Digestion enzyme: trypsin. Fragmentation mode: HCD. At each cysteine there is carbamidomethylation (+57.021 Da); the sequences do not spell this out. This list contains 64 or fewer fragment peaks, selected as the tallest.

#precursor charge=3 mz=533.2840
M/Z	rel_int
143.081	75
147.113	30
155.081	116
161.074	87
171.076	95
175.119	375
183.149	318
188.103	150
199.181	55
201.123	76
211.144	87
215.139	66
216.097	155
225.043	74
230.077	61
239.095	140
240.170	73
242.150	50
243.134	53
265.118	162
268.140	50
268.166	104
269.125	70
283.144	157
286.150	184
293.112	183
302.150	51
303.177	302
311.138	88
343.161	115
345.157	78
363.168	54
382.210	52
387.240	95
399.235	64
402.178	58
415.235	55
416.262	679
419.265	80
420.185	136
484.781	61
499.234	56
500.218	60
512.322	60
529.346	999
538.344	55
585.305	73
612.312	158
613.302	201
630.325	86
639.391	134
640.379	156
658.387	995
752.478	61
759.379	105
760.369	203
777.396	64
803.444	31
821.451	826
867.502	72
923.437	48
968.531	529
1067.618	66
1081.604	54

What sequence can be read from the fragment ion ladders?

Precursor m/z 533.2840, charge 3+, neutral mass 1596.830 Da.

y series, reading in from the C-terminus, initial value water plus a proton (19.018):
y1 175.119: +156.101 = R
y2 303.177: +128.058 = Q
y3 416.262: +113.085 = L/I
y4 529.346: +113.084 = L/I
y5 658.387: +129.041 = E
y6 821.451: +163.064 = Y
y8 1081.604: +260.153 = a mass that would fit F + L/I
Whole peptide (MH+) minus the last y ion: 516.23 = an unresolved gap

b fragments, read from the N-terminus, starting with one proton (1.007):
b2 216.097: +215.090 = a mass that would fit N + T, or Q + S
b3 363.168: +147.071 = F
b4 420.185: +57.017 = G
b6 630.325: +210.140 = a mass that would fit L/I + P
b7 777.396: +147.071 = F

The complement of y 1081.604 lies 97.06 from b 420.185: P
The complement of y 1081.604 lies 113.08 from b 630.325: L/I

Sequence with mass gaps: <215.090>FGPLFYELLQR. Read L as L or I.

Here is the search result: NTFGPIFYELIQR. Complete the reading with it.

The gap of 215.090 is NT, calculated 215.091.
Calculated mass 1596.830 Da; observed 1596.830 Da.

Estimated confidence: 99%
Fragment ions: internal GP (155.081); y1 (175.119); internal PI-CO (183.149); a2 (188.103); internal PI (211.144); internal EL-CO (215.139); b2 (216.097); internal IQ (242.150); internal EL (243.134); internal YE-CO (265.118); internal GPI (268.166); internal FY-CO (283.144); y2-NH3 (286.150); internal YE (293.112); internal FGP (302.150); y2 (303.177); internal FY (311.138); b3-H2O (345.157); b3 (363.168); y3-NH3 (399.235); b4-H2O (402.178); internal FGPI (415.235); y3 (416.262); b4 (420.185); b5-H2O (499.234); b5-NH3 (500.218); y4-NH3 (512.322); y4 (529.346); b6-H2O (612.312); b6-NH3 (613.302); b6 (630.325); y5-H2O (640.379); y5 (658.387); b7-H2O (759.379); b7-NH3 (760.369); b7 (777.396); y6-H2O (803.444); y6 (821.451); b8-NH3 (923.437); y8 (1081.604)